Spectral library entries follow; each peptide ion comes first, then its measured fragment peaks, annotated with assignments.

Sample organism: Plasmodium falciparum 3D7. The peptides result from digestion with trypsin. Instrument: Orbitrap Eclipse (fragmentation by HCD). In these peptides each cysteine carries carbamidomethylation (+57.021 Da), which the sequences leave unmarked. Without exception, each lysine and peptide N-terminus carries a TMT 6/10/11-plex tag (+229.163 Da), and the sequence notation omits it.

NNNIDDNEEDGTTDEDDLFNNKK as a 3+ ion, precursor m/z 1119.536
110.071; 38 / 120.081; 25 (imm. F) / 173.149; 51 / 175.156; 38 / 176.160; 67 / 181.583; 59
185.056; 22 / 186.153; 52 / 188.160; 120 / 212.066; 33 / 217.082; 29 (int. TD) / 227.066; 25 (int. ED-H2O)
229.093; 40 (int. NN) / 229.167; 24 / 230.170; 1000 (tag ion) / 245.077; 28 (int. ED) / 247.197; 31 / 248.181; 78
289.207; 32 / 313.244; 38 / 316.218; 61 (a1) / 317.202; 66 / 328.114; 24 / 342.093; 23
344.213; 166 (b1) / 361.239; 28 / 376.276; 254 (y1) / 402.291; 23 / 430.261; 84 (a2) / 430.286; 32
458.256; 154 (b2) / 459.239; 23 / 473.329; 31 / 506.281; 36 / 527.277; 43 / 544.304; 132 (a3)
554.847; 22 (y5^2+) / 555.272; 42 (b3-NH3) / 559.328; 43 / 572.299; 316 (b3) / 573.280; 24 / 576.407; 22
607.328; 29 / 611.389; 38 (y6^2+) / 635.323; 90 / 640.361; 28 / 657.388; 85 (a4) / 673.371; 76
685.382; 98 (b4) / 733.533; 49 (y2) / 783.383; 49 (b5-NH3) / 786.458; 26 / 787.461; 35 / 800.409; 155 (b5)
847.575; 42 (y3) / 898.410; 32 (b6-NH3) / 915.435; 171 (b6) / 961.618; 49 (y4) / 1012.453; 22 (b7-NH3) / 1029.478; 60 (b7)
1064.644; 26 / 1108.684; 38 (y5) / 1158.521; 30 (b8) / 1402.587; 23 (b10)
Est. probability: 0.99